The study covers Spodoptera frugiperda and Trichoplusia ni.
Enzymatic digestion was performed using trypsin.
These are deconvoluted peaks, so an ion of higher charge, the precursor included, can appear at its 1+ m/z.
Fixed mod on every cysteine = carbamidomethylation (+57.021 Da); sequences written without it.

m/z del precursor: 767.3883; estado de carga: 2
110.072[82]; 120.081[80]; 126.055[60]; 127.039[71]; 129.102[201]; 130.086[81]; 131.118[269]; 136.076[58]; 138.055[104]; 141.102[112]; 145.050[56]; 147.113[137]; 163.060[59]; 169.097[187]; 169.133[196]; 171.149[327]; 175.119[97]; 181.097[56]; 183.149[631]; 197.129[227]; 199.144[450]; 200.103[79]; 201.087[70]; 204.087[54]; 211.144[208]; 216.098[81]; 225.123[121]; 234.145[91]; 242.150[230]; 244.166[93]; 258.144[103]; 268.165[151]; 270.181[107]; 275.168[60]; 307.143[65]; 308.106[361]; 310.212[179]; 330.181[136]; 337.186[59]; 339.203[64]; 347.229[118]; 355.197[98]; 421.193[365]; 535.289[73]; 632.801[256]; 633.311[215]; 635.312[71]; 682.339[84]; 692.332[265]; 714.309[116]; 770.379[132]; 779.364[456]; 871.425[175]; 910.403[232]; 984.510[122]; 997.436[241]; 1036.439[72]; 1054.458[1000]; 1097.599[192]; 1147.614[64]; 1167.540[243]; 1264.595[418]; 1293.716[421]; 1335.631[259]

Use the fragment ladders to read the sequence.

Charge 2+ and m/z 767.3883 put the neutral mass of the precursor at 1532.762 Da.

y ions, from the C-terminus, starting at water plus a proton (19.018):
y1 175.119: +156.101 = R
y? 635.312: +460.193 = a stretch that the mass alone does not identify
y? 692.332: +57.020 = G
y? 779.364: +87.032 = S
y? 910.403: +131.039 = M
y? 997.436: +87.033 = S
y? 1054.458: +57.022 = G
y? 1167.540: +113.082 = L/I
y? 1264.595: +97.055 = P
y? 1335.631: +71.036 = A
Interval from the last y ion to the full peptide (MH+): 198.14 = tentatively V + V

b series, read from the N-terminus, beginning at a proton (1.007):
b2 199.144: +198.137 = tentatively V + V
b3 270.181: +71.037 = A

So far the sequence reads <198.137>APLGSMSG<460.193>R, with masses in place of the unread parts. Any L could be I.

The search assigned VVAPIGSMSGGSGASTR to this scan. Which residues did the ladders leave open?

VV accounts for the 198.137 gap (calc. 198.137).
GSGAST accounts for the 460.193 gap (calc. 460.192).
Peptide mass: 1532.762 Da (calculated).

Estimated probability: 99%
Ion assignments:
1054.458: y12
779.364: y9
199.144: b2
1264.595: y14
171.149: a2
692.332: y8
1335.631: y15
632.801: y14++
1167.540: y13
997.436: y11
910.403: y10
268.165: VAP internal
270.181: b3
258.144: IGS internal
355.197: PIGS internal
175.119: y1
216.098: SGA internal
1036.439: y12-H2O
635.312: y7
339.203: APIG internal